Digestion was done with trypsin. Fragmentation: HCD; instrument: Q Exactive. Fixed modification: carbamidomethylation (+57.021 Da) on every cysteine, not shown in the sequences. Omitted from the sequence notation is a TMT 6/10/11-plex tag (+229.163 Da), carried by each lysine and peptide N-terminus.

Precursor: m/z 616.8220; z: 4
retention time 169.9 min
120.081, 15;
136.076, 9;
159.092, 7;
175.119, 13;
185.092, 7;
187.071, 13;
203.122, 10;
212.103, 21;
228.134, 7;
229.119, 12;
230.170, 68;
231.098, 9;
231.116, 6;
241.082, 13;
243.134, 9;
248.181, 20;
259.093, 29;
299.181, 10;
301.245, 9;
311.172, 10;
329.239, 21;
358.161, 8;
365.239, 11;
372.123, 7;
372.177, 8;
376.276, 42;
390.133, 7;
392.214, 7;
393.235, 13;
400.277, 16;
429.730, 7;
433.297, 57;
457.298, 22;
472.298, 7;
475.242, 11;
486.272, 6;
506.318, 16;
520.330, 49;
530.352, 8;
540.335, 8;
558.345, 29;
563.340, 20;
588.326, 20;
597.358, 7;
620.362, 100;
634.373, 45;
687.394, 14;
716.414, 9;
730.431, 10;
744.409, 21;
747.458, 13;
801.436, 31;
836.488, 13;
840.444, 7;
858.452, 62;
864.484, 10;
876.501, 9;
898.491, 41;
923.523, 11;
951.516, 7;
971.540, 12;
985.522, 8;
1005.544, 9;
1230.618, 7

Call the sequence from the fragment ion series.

The precursor's neutral mass is 2463.259 Da, given m/z 616.8220 and charge 4+.

Start at 19.018 (water plus a proton) and follow the y series from the C-terminus:
y1 376.276: +357.258 = K(+229.16)
y2 433.297: +57.021 = G
y3 520.330: +87.033 = S
y4 634.373: +114.043 = N
y5 747.458: +113.085 = L/I
y6 876.501: +129.043 = E
y7 1005.544: +129.043 = E
End of the y ladder to MH+: 1458.72 = an unassigned stretch

From the N-terminus, the b series, with one proton (1.007) as its origin:
b1 329.239: +328.232 = V with the terminal +229.16
b2 400.277: +71.038 = A
b3 457.298: +57.021 = G
b4 558.345: +101.047 = T
b(n) 744.409: +186.064 = perhaps W, or A + D, or E + G (order unknown)
b(n) 801.436: +57.027 = G
b(n) 858.452: +57.016 = G
b(n) 971.540: +113.088 = L/I

The complement of y 1005.544 lies 488.19 from b 971.540: an unassigned stretch

Together the steps give VAGT[186.064 Da]GGL[488.19 Da]EELNSGK, with each open stretch written as its mass. L stands for leucine or isoleucine, which have the same mass.

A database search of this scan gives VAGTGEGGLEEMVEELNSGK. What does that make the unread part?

186.064 Da is GE, whose residues add up to 186.064.
488.19 Da is EEMV, whose residues add up to 488.194.
Peptide mass: 2463.257 Da (calculated).

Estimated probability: 0.99
Peak annotations: 187.071 -> internal GE; 203.122 -> internal MV-28; 228.134 -> internal LN; 229.119 -> internal VE; 230.170 -> tag ion; 231.098 -> internal EE-28; 231.116 -> internal MV; 241.082 -> internal EE-18; 243.134 -> internal LE; 259.093 -> internal EE; 301.245 -> a1; 329.239 -> b1; 358.161 -> internal VEE; 372.123 -> internal EEM-18; 372.177 -> internal LEE; 376.276 -> y1; 390.133 -> internal EEM; 400.277 -> b2; 433.297 -> y2; 457.298 -> b3; 520.330 -> y3; 530.352 -> a4; 540.335 -> b4-18; 558.345 -> b4; 597.358 -> b5-18; 634.373 -> y4; 716.414 -> a6; 730.431 -> y5-17; 744.409 -> b6; 747.458 -> y5; 801.436 -> b7; 840.444 -> b8-18; 858.452 -> b8; 876.501 -> y6; 971.540 -> b9; 1005.544 -> y7